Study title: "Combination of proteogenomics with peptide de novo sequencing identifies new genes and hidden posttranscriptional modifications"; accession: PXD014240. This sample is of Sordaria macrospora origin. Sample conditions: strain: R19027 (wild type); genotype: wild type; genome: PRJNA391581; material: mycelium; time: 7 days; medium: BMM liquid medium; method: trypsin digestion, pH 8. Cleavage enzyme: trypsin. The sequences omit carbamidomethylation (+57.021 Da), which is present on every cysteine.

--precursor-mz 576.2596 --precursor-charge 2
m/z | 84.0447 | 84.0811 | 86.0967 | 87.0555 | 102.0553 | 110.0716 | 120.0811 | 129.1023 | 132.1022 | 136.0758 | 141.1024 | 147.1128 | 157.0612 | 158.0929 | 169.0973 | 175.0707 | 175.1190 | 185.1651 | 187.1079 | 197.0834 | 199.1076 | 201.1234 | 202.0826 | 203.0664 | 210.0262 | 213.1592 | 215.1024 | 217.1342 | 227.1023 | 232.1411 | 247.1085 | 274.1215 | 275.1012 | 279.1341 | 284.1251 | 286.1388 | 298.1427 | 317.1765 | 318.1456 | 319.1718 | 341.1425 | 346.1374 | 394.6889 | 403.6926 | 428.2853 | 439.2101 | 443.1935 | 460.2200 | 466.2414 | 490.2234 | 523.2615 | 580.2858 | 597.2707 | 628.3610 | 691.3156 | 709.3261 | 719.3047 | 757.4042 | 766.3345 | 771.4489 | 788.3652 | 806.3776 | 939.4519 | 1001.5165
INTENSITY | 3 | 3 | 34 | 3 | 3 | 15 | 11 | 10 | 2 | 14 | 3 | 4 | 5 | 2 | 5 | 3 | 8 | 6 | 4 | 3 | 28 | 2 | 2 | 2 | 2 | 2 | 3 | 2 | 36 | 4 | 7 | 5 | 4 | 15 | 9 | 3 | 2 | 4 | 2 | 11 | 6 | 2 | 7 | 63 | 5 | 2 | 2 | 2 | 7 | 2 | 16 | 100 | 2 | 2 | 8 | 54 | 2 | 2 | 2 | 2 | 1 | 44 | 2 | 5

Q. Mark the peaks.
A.
  175.12 y1+ +R
  232.14 y2+ +G
  319.17 y3+ +S
  466.24 y4+ +F
  523.26 y5+ +G
  580.29 y6+ +G
  709.33 y7+ +E
  806.38 y8+ +P
  403.69 y8++
  439.21 y9++ +A
  275.10 b2+ +[Gln->pyro-Glu]-QY
  346.14 b3+ +A
  443.19 b4+ +P
  158.09 y1-NH3+
  691.32 y7-H2O+
  788.37 y8-H2O+
  394.69 y8-H2O++
  84.04 a1+
  247.11 a2+
  318.15 a3+
  141.10 int. AP-CO
  169.10 int. AP
  199.11 int. PE-CO
  227.10 int. PE
  284.13 int. PEG
  341.14 int. PEGG
  102.06 E immonium
  120.08 F immonium
  136.08 Y immonium

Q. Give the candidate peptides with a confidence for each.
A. [Gln->pyro-Glu]-QYAPEGGFSGR
Confidence: very high, 99%
Lower-ranked matches: none found

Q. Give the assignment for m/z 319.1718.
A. That peak, m/z 319.1718, is y3+: the last 3 residues (SGR), charge 1+.

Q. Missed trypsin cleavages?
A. None present.